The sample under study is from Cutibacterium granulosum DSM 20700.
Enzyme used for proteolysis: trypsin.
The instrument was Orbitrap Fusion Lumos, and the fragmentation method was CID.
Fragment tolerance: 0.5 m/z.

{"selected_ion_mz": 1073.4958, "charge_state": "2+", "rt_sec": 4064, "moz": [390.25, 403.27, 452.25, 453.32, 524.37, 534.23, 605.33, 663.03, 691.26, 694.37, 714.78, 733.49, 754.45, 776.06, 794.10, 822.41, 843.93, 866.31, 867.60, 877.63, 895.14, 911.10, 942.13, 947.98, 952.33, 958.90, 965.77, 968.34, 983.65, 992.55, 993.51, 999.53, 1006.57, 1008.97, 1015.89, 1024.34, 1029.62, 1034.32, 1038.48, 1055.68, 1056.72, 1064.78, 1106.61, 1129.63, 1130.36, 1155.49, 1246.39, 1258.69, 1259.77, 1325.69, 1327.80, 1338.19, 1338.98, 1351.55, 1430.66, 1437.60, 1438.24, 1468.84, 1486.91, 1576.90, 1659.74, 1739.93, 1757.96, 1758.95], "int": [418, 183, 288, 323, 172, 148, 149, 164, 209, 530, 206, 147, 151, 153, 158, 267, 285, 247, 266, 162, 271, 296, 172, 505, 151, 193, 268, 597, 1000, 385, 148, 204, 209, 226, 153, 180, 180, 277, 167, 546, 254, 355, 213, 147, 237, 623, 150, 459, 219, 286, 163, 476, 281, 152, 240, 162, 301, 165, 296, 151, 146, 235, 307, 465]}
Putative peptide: VQGGYLDFDSVVATPDM[Oxidation]MGK
Confidence in the match: 0.45
Alternatives: VQGGYLDFDSVVATPDMM[Oxidation]GK, 0.45
Marked peaks for the first candidate: 694.37 y6, 733.49 b7, 965.77 y9, 1024.34 y19++